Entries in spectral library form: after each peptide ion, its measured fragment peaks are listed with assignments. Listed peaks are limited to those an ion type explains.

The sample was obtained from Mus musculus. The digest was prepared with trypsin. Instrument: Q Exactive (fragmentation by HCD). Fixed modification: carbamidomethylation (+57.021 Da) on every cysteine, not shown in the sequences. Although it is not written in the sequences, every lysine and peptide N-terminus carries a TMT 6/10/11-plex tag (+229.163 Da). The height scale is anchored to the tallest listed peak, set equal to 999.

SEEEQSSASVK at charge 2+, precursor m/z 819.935
230.170=999 [whole tag]
289.207=69 [a1]
317.202=235 [b1]
376.276=759 [y1]
418.249=179 [a2]
446.246=348 [b2]
475.345=261 [y2]
547.292=153 [a3]
562.377=305 [y3]
575.288=353 [b3]
633.414=167 [y4]
676.333=105 [a4]
704.330=335 [b4]
720.447=167 [y5]
804.393=77 [a5]
807.479=225 [y6]
810.929=100 [precursor-18^2]
811.426=123 [precursor-17^2]
832.388=189 [b5]
901.413=64 [b6-18]
918.513=67 [y7-17]
919.424=159 [b6]
935.536=150 [y7]
988.441=76 [b7-18]
1006.451=122 [b7]
1059.481=75 [b8-18]
1064.580=86 [y8]
1077.493=111 [b8]
1146.510=95 [b9-18]
1164.522=113 [b9]
1193.623=54 [y9]
1245.576=31 [b10-18]
1246.574=60 [b10-17]
Posterior probability: 99%